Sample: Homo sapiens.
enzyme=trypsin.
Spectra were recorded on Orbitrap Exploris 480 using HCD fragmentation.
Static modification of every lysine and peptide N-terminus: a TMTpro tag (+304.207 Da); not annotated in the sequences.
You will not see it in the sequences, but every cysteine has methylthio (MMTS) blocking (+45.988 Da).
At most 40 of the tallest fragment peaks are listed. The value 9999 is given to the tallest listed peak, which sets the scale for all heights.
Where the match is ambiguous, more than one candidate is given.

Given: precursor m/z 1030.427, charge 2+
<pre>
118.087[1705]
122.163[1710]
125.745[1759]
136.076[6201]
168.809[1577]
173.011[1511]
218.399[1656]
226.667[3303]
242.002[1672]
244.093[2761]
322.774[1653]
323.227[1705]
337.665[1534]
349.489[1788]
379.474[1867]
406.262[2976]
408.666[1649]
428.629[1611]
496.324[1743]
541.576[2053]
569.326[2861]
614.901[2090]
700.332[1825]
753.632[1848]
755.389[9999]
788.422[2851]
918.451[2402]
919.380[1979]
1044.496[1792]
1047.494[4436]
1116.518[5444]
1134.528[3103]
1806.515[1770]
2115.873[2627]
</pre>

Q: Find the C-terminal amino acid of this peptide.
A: V, that is, valine.

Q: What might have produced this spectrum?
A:
- TYADYESVNECMEGV (confidence 99%)

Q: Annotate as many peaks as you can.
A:
118.087: y1
136.076: Imm-Y
244.093: NE internal
406.262: b1
569.326: b2
755.389: b4
918.451: b5
1047.494: b6
1116.518: b7-H2O
1134.528: b7

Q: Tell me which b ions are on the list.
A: b1, b2, b4, b5, b6 and b7.